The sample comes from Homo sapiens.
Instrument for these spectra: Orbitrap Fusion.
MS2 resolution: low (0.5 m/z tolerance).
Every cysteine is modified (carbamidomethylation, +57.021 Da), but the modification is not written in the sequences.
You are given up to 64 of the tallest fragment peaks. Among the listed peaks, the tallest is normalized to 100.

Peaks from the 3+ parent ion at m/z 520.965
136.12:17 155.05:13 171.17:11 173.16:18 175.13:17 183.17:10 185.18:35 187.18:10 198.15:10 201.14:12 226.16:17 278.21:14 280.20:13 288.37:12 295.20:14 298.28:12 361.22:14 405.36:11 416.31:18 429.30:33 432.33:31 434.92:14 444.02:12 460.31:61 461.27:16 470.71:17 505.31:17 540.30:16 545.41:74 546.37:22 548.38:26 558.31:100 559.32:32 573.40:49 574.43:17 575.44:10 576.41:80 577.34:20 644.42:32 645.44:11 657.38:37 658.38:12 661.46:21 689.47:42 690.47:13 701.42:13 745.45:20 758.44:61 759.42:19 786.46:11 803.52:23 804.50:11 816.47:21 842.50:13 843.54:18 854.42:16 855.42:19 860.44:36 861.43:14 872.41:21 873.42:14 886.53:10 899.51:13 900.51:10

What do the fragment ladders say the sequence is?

With a charge of 3+, the precursor at m/z 520.965 amounts to 1559.873 Da as a neutral molecule.

y ladder as read from the C-terminus, with water plus a proton (19.018) as the base:
y(n) 185.18: +166.16 = unidentified residues
y(n) 298.28: +113.10 = L/I
y(n) 429.30: +131.02 = M
y(n) 558.31: +129.01 = E
y(n) 657.38: +99.07 = V
y(n) 758.44: +101.06 = T
y(n) 872.41: +113.97 = N
MH+ minus the last y ion: 688.47 = unidentified residues

b ions read from the N-terminal end; the starting point is a proton (1.007):
b2 295.20: +294.19 = a gap, perhaps F + F, or F + M(+15.99), or M + Y, or M(+15.99) + M(+15.99)
b4 505.31: +210.11 = a gap, perhaps L/I + P
b5 576.41: +71.10 = A
b6 689.47: +113.06 = L/I
b7 803.52: +114.05 = N

Result: [294.19][210.11]ALNTVEML[166.16], incomplete where a mass is shown. Any L could be I.

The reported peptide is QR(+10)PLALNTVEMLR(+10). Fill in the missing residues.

294.19 = QR(+10) (calculated 294.168)
210.11 = PL (calculated 210.137)
166.16 = R(+10) (calculated 166.109)
Its calculated mass is 1559.872 Da, and the precursor gives 1559.873.

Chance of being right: 99%
Assignments: 185.18 y1, 278.21 b2-NH3, 295.20 b2, 298.28 y2, 429.30 y3, 505.31 b4, 540.30 y4-H2O, 548.38 a5, 558.31 y4, 559.32 y4 13C, 576.41 b5, 577.34 b5 13C, 657.38 y5, 658.38 y5 13C, 689.47 b6, 690.47 b6 13C, 758.44 y6, 759.42 y6 13C, 803.52 b7, 804.50 b7 13C, 872.41 y7, 873.42 y7 13C, 886.53 b8-H2O